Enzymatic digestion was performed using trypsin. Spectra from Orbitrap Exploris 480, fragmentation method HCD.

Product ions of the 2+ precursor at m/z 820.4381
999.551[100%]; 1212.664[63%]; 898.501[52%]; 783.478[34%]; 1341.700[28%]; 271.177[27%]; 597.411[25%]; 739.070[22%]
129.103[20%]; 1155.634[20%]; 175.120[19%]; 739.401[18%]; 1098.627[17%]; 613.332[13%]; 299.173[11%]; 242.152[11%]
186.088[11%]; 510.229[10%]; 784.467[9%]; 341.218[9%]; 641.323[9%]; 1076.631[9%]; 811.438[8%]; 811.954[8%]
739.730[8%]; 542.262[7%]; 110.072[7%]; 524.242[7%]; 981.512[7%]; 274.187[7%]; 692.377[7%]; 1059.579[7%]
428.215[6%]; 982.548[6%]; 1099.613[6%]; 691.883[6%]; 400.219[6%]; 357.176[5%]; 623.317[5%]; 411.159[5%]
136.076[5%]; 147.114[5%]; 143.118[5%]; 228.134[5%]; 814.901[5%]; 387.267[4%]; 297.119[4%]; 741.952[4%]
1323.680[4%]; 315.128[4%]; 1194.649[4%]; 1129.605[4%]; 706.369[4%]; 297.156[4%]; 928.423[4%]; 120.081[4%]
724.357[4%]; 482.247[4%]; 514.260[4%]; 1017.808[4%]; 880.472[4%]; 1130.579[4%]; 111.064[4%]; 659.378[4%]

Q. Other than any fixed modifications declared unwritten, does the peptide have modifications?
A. Yes. Modification list: deamidation on N10.

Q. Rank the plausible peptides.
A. AGGLEGGVTN[+0.9840]GEPLIVR
Posterior probability: 98%

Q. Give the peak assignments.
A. 175.120 = y1; 186.088 = b3; 228.134 = int. GGL; 271.177 = a4; 274.187 = y2; 299.173 = b4; 357.176 = int. GGLE; 387.267 = y3; 400.219 = a5; 428.215 = b5; 514.260 = a7; 524.242 = b7-H2O; 542.262 = b7; 597.411 = y5; 613.332 = a8; 623.317 = b8-H2O; 641.323 = b8; 724.357 = b9-H2O; 783.478 = y7; 811.438 = precursor-H2O++; 898.501 = y8; 999.551 = y9; 1098.627 = y10; 1155.634 = y11; 1194.649 = y12-H2O; 1212.664 = y12; 1323.680 = y13-H2O; 1341.700 = y13

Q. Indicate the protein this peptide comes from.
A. Chorismate synthase (aroC, A0A1M6GF16, Desulfofundulus thermosubterraneus), residues 350 to 366.